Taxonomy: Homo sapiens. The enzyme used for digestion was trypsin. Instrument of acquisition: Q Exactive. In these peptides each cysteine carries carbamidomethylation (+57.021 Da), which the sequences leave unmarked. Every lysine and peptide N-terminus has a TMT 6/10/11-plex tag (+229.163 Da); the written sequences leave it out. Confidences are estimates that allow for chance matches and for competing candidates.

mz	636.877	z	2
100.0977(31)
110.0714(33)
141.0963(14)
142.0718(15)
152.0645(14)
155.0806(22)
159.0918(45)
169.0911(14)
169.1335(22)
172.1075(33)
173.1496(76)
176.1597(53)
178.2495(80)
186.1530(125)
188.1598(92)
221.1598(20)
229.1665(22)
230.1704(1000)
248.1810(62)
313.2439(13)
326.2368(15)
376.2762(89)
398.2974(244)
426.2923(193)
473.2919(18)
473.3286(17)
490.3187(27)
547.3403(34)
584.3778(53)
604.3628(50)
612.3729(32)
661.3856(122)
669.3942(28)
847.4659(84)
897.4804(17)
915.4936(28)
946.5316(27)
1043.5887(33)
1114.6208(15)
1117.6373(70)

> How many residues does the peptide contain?
It contains 8 residues.

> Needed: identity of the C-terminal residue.
Lysine, symbol K.

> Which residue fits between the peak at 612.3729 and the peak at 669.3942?
Measured gap 57.0213 versus residue mass 57.0215: a match to glycine (G).

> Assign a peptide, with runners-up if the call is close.
PVWGGGNK
Est. probability: 99%

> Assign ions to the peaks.
mz,ion
230.1704,cleaved tag
398.2974,a2
426.2923,b2
661.3856,y5
376.2762,y1
847.4659,y6
584.3778,a3
604.3628,y4
159.0918,immonium W
547.3403,y3
612.3729,b3
669.3942,b4
490.3187,y2
946.5316,y7
473.2919,y2-NH3
897.4804,b7